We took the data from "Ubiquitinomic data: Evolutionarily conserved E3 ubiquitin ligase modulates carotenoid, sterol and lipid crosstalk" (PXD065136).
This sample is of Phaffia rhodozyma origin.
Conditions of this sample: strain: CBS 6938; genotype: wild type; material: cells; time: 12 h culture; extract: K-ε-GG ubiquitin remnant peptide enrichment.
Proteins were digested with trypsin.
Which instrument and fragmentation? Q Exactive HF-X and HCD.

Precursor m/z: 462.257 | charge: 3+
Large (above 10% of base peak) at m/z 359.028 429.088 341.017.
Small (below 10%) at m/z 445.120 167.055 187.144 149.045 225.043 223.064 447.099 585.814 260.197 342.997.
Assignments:
585.814 → y(9)++
187.144 → a(2)
Best hit: TILLDHTSSK[GG]R
Confidence in the match: about even, 60%
Observed mass: 1383.749 Da